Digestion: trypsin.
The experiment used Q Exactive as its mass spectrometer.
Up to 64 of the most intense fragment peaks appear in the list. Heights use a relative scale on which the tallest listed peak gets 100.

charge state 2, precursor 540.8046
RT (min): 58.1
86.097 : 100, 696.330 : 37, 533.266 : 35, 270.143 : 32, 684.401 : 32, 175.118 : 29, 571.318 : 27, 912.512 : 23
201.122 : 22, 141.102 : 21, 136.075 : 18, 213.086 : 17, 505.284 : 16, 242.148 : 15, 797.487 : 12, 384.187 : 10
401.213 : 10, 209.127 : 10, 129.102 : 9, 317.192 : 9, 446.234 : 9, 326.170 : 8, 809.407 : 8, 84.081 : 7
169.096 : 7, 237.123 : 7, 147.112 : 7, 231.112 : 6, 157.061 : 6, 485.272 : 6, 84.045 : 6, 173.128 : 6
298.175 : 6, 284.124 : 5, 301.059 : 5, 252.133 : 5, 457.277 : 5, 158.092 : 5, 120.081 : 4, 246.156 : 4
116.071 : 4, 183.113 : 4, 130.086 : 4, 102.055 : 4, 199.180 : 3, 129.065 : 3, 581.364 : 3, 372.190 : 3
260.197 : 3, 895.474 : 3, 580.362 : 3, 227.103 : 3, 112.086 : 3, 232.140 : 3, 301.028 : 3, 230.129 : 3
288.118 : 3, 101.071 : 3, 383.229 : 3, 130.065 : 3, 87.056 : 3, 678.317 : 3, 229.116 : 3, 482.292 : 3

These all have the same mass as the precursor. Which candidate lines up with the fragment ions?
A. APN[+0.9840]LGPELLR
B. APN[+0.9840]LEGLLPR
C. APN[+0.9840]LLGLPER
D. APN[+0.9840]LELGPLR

Option C, APN[+0.9840]LLGLPER. How many b and y ions match? 7 for A, 7 for B, 9 for C and 7 for D.

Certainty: 99%
What each peak is:
84.05: E-H2O immonium
86.10: L/I immonium
102.06: E immonium
112.09: R-NH3 immonium
141.10: a2
158.09: y1-NH3
169.10: b2
175.12: y1
201.12: internal N[+0.9840]L-CO
213.09: internal PN[+0.9840]
227.10: internal PE
229.12: internal N[+0.9840]L
284.12: b3
326.17: internal PN[+0.9840]L
384.19: y3-NH3
401.21: y3
505.28: y9++
571.32: y5
684.40: y6
797.49: y7
912.51: y8